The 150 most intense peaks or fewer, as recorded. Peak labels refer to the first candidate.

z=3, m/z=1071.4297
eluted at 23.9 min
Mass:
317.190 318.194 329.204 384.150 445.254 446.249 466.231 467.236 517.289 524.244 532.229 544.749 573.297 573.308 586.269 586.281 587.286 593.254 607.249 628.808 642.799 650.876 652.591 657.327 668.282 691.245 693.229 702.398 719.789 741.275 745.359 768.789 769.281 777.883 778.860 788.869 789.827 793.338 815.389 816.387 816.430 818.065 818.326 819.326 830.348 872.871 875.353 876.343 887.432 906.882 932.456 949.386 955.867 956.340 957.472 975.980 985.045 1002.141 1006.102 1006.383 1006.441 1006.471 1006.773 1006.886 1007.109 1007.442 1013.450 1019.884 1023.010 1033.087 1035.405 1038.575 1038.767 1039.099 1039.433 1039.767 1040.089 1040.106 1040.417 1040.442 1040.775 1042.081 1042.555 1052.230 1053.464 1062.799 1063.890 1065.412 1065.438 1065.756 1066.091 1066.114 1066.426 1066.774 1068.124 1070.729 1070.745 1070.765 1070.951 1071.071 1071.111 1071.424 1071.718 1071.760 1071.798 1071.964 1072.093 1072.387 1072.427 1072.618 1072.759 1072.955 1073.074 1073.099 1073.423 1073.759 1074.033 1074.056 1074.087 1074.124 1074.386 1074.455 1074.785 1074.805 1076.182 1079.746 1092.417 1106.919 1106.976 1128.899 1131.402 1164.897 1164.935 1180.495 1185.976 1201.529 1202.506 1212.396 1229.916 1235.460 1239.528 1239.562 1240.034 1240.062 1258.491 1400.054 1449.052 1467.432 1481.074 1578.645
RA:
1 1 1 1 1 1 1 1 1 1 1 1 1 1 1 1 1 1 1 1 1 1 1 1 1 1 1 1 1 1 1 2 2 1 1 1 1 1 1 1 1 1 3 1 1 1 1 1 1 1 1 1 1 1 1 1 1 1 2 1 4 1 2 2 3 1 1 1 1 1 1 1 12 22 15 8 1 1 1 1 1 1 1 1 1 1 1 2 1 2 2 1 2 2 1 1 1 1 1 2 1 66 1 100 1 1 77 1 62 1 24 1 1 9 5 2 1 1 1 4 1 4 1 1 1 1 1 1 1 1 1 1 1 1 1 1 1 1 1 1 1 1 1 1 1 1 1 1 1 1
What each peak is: 317.19 (y3), 445.25 (y4), 573.31 (y6), 816.43 (y8), 466.23 (y9^2), 607.25 (y11^2), 768.79 (y14^2), 818.33 (y15^2), 955.87 (y17^2), 1006.38 (y18^2), 1063.89 (y19^2), 586.28 (b5), 657.33 (b6), 815.39 (b8), 957.47 (b10), 1201.53 (b12), 719.79 (y14-H3PO4^2), 906.88 (y17-H3PO4^2), 1185.98 (y23-H3PO4^2), 642.80 (b13-H2O^2), 830.35 (b16-NH3^2), 1092.42 (b21-H3PO4^2), 1038.77 (parent-H3PO4^3), 1065.44 (parent-H2O^3), 1071.42 (parent^3), 587.29 (b5 iso1), 816.39 (b8 iso1), 1039.10 (parent-H3PO4^3 iso1), 1039.43 (parent-H3PO4^3 iso2), 1039.77 (parent-H3PO4^3 iso3), 1071.76 (parent^3 iso1), 1072.09 (parent^3 iso2), 1072.43 (parent^3 iso3)
Sequence: KEEQAASAAAEDTC(+57.02)DVGVS(+79.97)S(+79.97)DDDKGAQAAR
ID confidence: firm, 99%
Other contenders: none in contention
PTMs: carbamidomethylation on C14, phosphorylation on S19 and phosphorylation on S20 | Chemical formula: C119H196N38O60P2S | Calculated monoisotopic mass: 3211.2650 Da | Mass error: +0.7 ppm | Bonds covered: 15 of 29 | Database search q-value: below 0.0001 | From protein: Phosphatidate phosphatase LPIN2 (LPIN2, Q92539) | Residues: 168-197 | Species: Homo sapiens | Measured neutral mass: 3211.267 Da

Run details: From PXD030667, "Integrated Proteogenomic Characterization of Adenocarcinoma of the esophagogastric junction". Taxon: Homo sapiens. Protein digestion was performed with trypsin. MS used: autoflex.